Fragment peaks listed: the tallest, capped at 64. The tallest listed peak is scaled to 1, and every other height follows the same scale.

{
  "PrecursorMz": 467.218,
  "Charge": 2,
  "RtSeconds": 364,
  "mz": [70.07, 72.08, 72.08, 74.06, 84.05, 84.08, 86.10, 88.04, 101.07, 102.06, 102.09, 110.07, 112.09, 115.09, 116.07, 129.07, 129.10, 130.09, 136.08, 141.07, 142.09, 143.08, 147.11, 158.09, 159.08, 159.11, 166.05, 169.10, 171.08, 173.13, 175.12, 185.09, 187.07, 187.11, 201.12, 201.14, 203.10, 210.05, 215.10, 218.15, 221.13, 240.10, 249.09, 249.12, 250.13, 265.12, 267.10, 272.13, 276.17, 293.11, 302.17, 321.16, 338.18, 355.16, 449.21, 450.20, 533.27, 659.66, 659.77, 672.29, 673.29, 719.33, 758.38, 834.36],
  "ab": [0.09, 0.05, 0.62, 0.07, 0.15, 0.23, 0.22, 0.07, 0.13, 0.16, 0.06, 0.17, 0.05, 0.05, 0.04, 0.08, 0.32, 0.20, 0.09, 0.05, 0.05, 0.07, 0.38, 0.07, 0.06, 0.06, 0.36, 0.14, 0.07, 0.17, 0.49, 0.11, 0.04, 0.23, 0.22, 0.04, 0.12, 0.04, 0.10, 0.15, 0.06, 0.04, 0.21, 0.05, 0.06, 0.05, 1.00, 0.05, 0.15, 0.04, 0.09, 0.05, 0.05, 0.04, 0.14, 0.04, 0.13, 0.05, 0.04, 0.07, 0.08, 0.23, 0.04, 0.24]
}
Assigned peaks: 175.12 [y1], 276.17 [y2], 533.27 [y4], 719.33 [y6], 834.36 [y7], 215.10 [b2], 272.13 [b3], 158.09 [y1-NH3], 187.11 [a2], 72.08 [imm(V)], 74.06 [imm(T)], 84.05 [imm(E-H2O)], 88.04 [imm(D)], 101.07 [imm(Q)], 102.06 [imm(E)], 112.09 [imm(R-NH3)]
Top hit: VDGEQETR
Conf.: very high, 99%
Elemental formula: C36H60N12O17; Calculated monoisotopic mass: 932.4199 Da; Explained intensity: 33%; Bond coverage: 6 of 7; From protein: Spindle-defective protein 5 (spd-5, P91349)

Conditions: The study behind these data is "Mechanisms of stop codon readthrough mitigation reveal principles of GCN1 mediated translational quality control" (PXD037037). The study's record names Caenorhabditis elegans and Homo sapiens. The protease here was trypsin. The instrument in this experiment was Q Exactive HF; ions were fragmented by HCD.